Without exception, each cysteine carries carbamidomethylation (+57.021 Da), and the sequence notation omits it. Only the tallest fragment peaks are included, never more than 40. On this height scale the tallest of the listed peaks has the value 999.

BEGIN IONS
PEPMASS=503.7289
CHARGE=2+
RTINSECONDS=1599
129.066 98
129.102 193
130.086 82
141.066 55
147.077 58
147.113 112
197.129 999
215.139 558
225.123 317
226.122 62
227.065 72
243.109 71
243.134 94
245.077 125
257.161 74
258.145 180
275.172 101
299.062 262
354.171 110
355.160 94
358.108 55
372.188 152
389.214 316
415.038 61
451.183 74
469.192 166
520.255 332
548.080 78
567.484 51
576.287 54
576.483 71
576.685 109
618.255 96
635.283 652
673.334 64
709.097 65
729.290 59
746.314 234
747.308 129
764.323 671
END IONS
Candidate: ELEDMNQK
Estimated probability: 99%
Modified residues: none | Chemical formula: C40H67N11O17S | Precursor mass error: -0.5 ppm | Explained intensity: 62% | Backbone bonds with an ion: 6 of 7 | Protein match: Troponin I, fast skeletal muscle (TNNI2, P48788) | Residues: 92-99 | Observed mass: 1005.443 Da
Annotation: 764.323 [y6], 635.283 [y5], 215.139 [a2], 520.255 [y4], 225.123 [b2-H2O], 389.214 [y3], 746.314 [y6-H2O], 129.102 [y1-H2O], 258.145 [y2-NH3], 469.192 [b4-H2O], 372.188 [y3-NH3], 245.077 [int. ED], 147.113 [y1], 275.172 [y2], 243.134 [b2], 130.086 [y1-NH3], 257.161 [y2-H2O], 227.065 [int. ED-H2O], 243.109 [int. NQ]

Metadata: The sample is from Homo sapiens. Proteins were subjected to digestion with trypsin. Method used for fragmentation: HCD.